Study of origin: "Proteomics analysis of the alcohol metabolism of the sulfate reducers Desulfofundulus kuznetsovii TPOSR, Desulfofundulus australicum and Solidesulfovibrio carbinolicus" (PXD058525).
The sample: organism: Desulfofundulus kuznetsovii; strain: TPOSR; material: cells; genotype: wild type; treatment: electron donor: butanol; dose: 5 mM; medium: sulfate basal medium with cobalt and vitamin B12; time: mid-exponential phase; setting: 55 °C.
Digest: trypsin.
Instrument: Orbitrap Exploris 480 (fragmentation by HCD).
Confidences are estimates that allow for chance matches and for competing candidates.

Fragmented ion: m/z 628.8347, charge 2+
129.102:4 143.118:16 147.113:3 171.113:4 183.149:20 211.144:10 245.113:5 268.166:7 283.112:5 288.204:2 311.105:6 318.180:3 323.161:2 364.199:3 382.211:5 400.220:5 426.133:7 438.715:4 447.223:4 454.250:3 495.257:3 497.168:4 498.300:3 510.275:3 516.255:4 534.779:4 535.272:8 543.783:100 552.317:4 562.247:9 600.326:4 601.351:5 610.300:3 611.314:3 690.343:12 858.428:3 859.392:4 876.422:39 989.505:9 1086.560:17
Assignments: 147.11 -> y1 | 318.18 -> y3 | 447.22 -> y4 | 562.25 -> y5 | 690.34 -> y6 | 876.42 -> y7 | 438.72 -> y7^2 | 989.51 -> y8 | 495.26 -> y8^2 | 1086.56 -> y9 | 543.78 -> y9^2 | 600.33 -> y10^2 | 171.11 -> b2 | 268.17 -> b3 | 129.10 -> y1-H2O | 859.39 -> y7-NH3 | 534.78 -> y9-H2O^2 | 535.27 -> y9-NH3^2 | 143.12 -> a2 | 183.15 -> internal LP-CO | 211.14 -> internal LP
Likeliest peptide: GLPIWKDENGK
P(correct): 0.99
Mods: none | Calculated mass: 1255.6561 Da | Mass error: -1.0 ppm | Matched intensity: 78% | Backbone bonds with an ion: 9 of 10 | Observed mass: 1255.655 Da